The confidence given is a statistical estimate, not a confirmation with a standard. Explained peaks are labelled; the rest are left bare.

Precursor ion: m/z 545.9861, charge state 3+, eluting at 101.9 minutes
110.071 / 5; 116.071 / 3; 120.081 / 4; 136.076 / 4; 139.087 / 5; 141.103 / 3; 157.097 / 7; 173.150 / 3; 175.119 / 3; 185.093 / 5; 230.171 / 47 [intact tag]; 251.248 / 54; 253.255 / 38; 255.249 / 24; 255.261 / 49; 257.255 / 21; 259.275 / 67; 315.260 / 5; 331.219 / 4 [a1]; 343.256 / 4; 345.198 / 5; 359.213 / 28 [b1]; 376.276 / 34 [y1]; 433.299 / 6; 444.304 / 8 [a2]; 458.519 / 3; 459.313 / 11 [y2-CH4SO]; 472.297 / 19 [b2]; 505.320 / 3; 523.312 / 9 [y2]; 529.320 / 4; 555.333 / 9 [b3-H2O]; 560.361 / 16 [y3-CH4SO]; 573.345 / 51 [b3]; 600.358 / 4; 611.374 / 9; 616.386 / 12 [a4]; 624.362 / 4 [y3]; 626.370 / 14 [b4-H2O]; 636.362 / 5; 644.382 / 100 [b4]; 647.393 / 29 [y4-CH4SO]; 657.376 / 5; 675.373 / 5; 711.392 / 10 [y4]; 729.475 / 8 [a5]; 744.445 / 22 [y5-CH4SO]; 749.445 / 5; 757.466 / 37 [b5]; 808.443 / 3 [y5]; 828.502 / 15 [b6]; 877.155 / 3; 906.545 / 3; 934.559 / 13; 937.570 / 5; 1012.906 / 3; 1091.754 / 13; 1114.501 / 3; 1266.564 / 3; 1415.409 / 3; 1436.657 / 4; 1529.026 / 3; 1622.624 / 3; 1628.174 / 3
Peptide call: [+229.1629]-EITALAPSTM[+15.9949]K[+229.1629] - very high
Modifications: a TMT 6/10/11-plex tag on the N-terminus, oxidation on M10 and a TMT 6/10/11-plex tag on K11
Molecular formula: C66[13C]8H128N14[15N]2O22S
Calculated mass: 1634.9319 Da
Precursor error: +2.8 ppm
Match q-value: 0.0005

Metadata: This sample is of Mytilus galloprovincialis origin. Experimental condition: run type: fraction series; material: hemocytes; tmt mix: 5 control and 5 Vibrio splendidus infected pools; fraction: high pH fraction 6. Protease for the digest: trypsin. Acquired on LTQ Orbitrap Elite.